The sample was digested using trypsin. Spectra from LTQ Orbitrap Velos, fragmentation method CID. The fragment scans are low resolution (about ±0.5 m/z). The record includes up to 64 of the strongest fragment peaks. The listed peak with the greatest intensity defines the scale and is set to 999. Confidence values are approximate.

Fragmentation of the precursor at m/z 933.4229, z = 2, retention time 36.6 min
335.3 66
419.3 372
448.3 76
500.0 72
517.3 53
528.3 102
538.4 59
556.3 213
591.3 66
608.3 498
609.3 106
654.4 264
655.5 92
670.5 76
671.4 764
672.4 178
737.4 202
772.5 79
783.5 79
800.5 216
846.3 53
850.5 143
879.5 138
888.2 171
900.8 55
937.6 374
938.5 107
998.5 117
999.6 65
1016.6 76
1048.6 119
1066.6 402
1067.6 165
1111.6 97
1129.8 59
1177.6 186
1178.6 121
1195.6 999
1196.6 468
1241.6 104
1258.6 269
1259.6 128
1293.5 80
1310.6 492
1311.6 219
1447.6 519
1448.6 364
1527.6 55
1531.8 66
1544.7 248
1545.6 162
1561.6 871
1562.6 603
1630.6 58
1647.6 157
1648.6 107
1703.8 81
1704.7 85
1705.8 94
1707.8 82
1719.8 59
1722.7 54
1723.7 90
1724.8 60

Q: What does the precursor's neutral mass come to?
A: (m/z − 1.00728) × 2 = 1864.831 Da.

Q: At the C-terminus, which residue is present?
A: Arginine, i.e. R.

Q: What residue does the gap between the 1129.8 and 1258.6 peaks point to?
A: They sit 128.8 apart, and that matches glutamate (E) (residue mass 129.0).

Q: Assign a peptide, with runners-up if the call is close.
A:
* [iTRAQ8plex]-NHDEESLEC[Carbamidomethyl]LC[Carbamidomethyl]R - almost certain, 99%

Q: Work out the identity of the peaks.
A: 335.3 y2+, 419.3 b1+, 448.3 y3+, 528.3 a2+, 538.4 b2-H2O+, 556.3 b2+, 591.3 y4-NH3+, 608.3 y4+, 609.3 y4+ isotope, 654.4 b3-NH3+, 655.5 b3-NH3+ isotope, 671.4 b3+, 672.4 b3+ isotope, 737.4 y5+, 772.5 a4+, 783.5 b4-NH3+, 800.5 b4+, 850.5 y6+, 937.6 y7+, 938.5 y7+ isotope, 998.5 b6-H2O+, 1016.6 b6+, 1066.6 y8+, 1067.6 y8+ isotope, 1111.6 b7-H2O+, 1129.8 b7+, 1177.6 y9-H2O+, 1195.6 y9+, 1196.6 y9+ isotope, 1241.6 b8-NH3+, 1258.6 b8+, 1259.6 b8+ isotope, 1293.5 y10-NH3+, 1310.6 y10+, 1311.6 y10+ isotope, 1447.6 y11+, 1448.6 y11+ isotope, 1531.8 b10+

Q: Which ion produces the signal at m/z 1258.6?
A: mz=1258.6; ion=b8+; description=the first 8 residues (NHDEESLE), charge 1+

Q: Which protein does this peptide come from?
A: Eukaryotic translation initiation factor 4 gamma, 3 (Eif4g3, A0A8I6A378, Rattus norvegicus), residues 1105 to 1116; it is shared, with other genes numbering 4.